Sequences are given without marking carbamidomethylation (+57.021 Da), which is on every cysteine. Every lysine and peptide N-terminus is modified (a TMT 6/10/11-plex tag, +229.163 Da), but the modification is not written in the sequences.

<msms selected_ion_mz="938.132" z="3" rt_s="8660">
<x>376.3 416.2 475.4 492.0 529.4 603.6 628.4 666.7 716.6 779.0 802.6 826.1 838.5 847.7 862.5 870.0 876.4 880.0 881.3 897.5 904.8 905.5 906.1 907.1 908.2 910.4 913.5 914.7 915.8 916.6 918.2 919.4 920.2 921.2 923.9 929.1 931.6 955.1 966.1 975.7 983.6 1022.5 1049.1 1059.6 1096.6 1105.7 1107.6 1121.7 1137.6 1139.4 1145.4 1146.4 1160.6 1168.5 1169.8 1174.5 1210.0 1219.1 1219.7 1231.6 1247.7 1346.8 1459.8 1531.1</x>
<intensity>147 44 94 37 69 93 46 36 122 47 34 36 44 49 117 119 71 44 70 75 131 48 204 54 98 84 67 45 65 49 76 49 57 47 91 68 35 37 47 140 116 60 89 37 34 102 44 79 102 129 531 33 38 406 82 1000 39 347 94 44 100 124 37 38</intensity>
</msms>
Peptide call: SEESSICDPSSENSVAGMLQVK
Est. probability: 0.90
Close rivals: none
Modifications: only the fixed ones | Formula: C110[13C]8H196N28[15N]2O44S2 | Bond coverage: 11 of 21 | Protein match: Isoform 3 of Ligand-dependent nuclear receptor corepressor-like protein (LCORL, Q8N3X6-3) | Residues: 243-264 | Order not shown by the fragments: S1-I6, P9-S14
Matched peaks:
* 376.3 = y1
* 475.4 = y2
* 603.6 = y3
* 716.6 = y4
* 847.7 = y5
* 904.8 = y6
* 975.7 = y7
* 838.5 = y14++
* 862.5 = b6
* 1022.5 = b7
* 1137.6 = b8
* 870.0 = b14++
* 955.1 = b16++
* 983.6 = b17++
* 1049.1 = b18++
* 1105.7 = b19++
* 1169.8 = b20++
* 1219.1 = b21++
* 910.4 = b15-H2O++
* 1096.6 = b19-H2O++
* 1160.6 = b20-H2O++

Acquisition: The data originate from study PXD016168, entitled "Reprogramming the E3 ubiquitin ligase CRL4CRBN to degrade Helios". The sample was taken from Homo sapiens. Recorded for this sample: run type: fraction series; strain: Jurkat; material: cells; health: T-cell acute lymphoblastic leukemia cell line; time: 4 hours; tmt channels: vehicle (DMSO) x3, ALV1 1 µM, ALV2 1 µM; fraction: 19. The proteins underwent trypsin digestion. The instrument in this experiment was Orbitrap Fusion Lumos; ions were fragmented by CID. The fragment scans are low resolution (about ±0.5 m/z).